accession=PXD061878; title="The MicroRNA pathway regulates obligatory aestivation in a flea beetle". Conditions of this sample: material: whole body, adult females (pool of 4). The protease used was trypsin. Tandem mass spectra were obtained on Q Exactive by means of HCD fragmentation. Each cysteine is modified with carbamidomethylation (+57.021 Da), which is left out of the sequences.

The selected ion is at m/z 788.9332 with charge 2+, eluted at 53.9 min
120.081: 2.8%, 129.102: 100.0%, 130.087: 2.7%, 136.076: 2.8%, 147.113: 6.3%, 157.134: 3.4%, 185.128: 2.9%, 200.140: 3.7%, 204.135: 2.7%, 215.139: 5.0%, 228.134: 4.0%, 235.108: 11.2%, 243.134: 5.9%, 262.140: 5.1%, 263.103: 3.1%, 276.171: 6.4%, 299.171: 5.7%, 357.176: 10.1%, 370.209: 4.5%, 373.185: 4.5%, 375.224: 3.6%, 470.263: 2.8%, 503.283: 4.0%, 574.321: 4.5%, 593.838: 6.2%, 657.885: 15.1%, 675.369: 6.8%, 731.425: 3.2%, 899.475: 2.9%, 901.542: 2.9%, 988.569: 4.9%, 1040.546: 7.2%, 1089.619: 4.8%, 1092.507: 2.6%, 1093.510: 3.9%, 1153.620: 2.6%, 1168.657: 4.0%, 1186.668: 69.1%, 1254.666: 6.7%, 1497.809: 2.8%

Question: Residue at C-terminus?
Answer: Lysine (K)

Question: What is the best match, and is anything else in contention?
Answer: DFKPTSLLTAQLDK
Reliability: 99%

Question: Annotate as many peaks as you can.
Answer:
129.102: y1-H2O
1186.668: y11
657.885: y12++
235.108: a2
357.176: int QLD
675.369: y6
276.171: int FK
147.113: y1
593.838: y11++
262.140: y2
215.139: int LT
988.569: y9
1089.619: y10
574.321: y5
373.185: b3-H2O
1168.657: y11-H2O
503.283: y4
375.224: y3
731.425: y13++
263.103: b2
901.542: y8
120.081: F immonium
130.087: y1-NH3

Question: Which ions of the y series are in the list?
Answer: y1, y2, y3, y4, y5, y6, y8, y9, y10, y11, y12 and y13.

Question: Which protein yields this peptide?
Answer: Glucosidase II subunit alpha (PSYICH_LOCUS11593, A0A9P0GJ09), residues 7 to 20.

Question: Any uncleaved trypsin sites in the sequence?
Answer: Zero.